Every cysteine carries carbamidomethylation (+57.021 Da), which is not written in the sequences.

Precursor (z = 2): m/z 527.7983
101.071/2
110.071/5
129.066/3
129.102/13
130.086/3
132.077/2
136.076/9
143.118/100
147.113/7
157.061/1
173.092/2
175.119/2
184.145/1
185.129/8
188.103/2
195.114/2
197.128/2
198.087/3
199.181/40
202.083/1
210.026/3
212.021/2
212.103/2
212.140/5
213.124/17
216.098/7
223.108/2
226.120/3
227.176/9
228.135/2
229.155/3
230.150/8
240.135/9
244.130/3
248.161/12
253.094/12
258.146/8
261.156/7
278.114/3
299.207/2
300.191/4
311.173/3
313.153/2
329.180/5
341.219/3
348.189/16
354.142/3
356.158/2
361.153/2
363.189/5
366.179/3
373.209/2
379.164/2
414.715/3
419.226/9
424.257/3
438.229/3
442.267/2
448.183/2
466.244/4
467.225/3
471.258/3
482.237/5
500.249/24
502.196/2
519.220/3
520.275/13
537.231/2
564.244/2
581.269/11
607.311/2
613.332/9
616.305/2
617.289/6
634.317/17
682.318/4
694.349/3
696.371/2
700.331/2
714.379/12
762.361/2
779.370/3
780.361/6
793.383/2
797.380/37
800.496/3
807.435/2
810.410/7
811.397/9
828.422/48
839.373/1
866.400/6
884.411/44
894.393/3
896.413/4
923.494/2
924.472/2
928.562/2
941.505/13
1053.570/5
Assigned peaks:
110.071 H immonium
129.102 y1-H2O
130.086 y1-NH3
147.113 y1
199.181 a2
227.176 b2
230.150 y2-H2O
248.161 y2
311.173 int INT-H2O
329.180 int INT
341.219 b3
354.142 int HDT
363.189 y3
366.179 int IHD
414.715 y7++
424.257 b4-H2O
442.267 b4
466.244 int NTIH
467.225 int TIHD
471.258 y8++
482.237 y4-H2O
500.249 y4
613.332 y5
696.371 y6-H2O
714.379 y6
807.435 b7
810.410 y7-H2O
811.397 y7-NH3
828.422 y7
923.494 y8-H2O
924.472 y8-NH3
941.505 y8
Suggested sequence: IINTIHDTK (prob. 99%)
Modified residues: none
Chemical formula: C46H79N13O15
Error: +0.2 ppm
Share of listed intensity explained: 37%
Backbone bonds with an ion: 8 of 8
From protein: Nuclear mitotic apparatus protein 1 (Numa1, E9Q7G0)
Position in protein: 39-47
Species: Mus musculus

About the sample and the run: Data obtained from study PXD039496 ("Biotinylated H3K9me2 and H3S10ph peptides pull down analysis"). Taxonomy: Mus musculus. Protease: trypsin. The peptides were measured on Orbitrap Fusion Lumos. Fragment peaks have been charge-reduced to 1+ wherever their charge could be determined.